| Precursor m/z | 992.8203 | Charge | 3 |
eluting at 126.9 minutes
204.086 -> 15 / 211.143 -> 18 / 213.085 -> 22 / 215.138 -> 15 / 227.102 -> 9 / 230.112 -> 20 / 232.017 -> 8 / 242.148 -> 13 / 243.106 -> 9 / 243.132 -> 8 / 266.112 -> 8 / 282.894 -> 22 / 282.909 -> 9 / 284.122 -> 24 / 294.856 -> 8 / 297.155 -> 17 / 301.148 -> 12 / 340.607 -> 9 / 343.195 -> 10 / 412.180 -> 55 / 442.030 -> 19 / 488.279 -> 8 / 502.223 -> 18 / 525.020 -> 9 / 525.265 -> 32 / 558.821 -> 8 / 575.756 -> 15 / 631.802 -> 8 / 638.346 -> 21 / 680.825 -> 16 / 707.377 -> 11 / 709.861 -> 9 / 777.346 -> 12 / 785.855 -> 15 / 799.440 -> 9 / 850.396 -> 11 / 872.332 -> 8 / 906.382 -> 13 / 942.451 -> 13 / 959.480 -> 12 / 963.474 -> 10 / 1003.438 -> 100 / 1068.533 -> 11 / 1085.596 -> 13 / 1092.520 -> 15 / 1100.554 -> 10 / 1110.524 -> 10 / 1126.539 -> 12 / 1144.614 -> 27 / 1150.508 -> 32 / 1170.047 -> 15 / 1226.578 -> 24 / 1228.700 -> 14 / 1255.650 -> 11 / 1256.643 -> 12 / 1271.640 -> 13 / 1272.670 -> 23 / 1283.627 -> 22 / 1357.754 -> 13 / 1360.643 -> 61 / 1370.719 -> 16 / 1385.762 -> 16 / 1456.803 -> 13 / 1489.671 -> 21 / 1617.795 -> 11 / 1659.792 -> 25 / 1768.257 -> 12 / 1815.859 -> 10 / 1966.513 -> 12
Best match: DPAQILSPSDHGVGIEPIFPENTGNSER - secure, 99%
Theoretical neutral mass: 2975.4261 Da; Precursor mass error: +4.4 ppm; Share of listed intensity explained: 55%; Backbone bonds with an ion: 14 of 27; Protein match: Tripeptidyl-peptidase 2 (TPP2, A0A671TKE1); Position in protein: 538-565; Residues the ladder does not order: D1-P2, P8-H11, G12-V13, G14-I15, P17-I18, N22-R28
Fragment assignments: {"PI internal": 211.143, "b2": 213.085, "IE-CO internal": 215.138, "EP internal": 227.102, "QI internal": 242.148, "IE internal": 243.132, "b3-H2O": 266.112, "b3": 284.122, "PAQ internal": 297.155, "b4": 412.180, "y9++": 502.223, "b5": 525.265, "y10++": 575.756, "b6": 638.346, "y12++": 680.825, "b7-H2O": 707.377, "y7": 777.346, "y8": 906.382, "y9": 1003.438, "b21++": 1100.554, "y21++": 1126.539, "y10": 1150.508, "y22++": 1170.047, "y23++": 1226.578, "y12": 1360.643, "y13": 1489.671, "y15": 1659.792, "y17": 1815.859}
Likely also present: TQLQQLQGLNTELQELK (2+, m/z 992.54): b2 230.112, b3 343.195, y10 1144.614, y11 1272.670, y12 1385.762

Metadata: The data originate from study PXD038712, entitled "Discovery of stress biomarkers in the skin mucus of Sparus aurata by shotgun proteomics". Organism of origin: Sparus aurata. Sample details: material: skin mucus; treatment: repeated net-handling. The digestion used trypsin. The experiment used Q Exactive as its mass spectrometer.